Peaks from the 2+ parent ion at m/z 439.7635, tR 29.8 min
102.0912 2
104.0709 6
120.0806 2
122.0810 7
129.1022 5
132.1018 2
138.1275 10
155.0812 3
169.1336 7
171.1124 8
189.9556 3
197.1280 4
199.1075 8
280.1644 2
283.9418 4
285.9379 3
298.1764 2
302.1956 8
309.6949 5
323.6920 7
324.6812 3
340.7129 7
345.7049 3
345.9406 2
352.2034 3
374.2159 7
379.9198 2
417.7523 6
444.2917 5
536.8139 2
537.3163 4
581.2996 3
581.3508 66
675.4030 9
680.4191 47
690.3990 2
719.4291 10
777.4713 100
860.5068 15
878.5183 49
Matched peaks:
132.1018,y1 +L
444.2917,y4 +RGV
581.3508,y5 +H
680.4191,y6 +V
340.7129,y6(2+)
777.4713,y7 +P
199.1075,b2 +TP
298.1764,b3 +V
324.6812,b6(2+) +HRG
374.2159,b7(2+) +V
280.1644,b3-H2O
171.1124,a2
878.5183,parent
169.1336,PV-CO internal
197.1280,PV internal
Interpretation: TPVHRGVL
Posterior probability: 0.99
Monoisotopic mass: 877.5134 Da | Bond coverage: 6 of 7 | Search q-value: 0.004 | Observed mass: 877.512 Da

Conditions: Sample species: Homo sapiens. Sample conditions: strain: Jurkat; material: cells; health: T-cell acute lymphoblastic leukemia; treatment: lysis with sodium deoxycholate; dose: 0.25% (w/v); extract: HLA class I immunoprecipitation (W6/32); fraction: pooled odd fractions. These peptides were analyzed without prior protease digestion. The spectra were recorded on Orbitrap Fusion Lumos.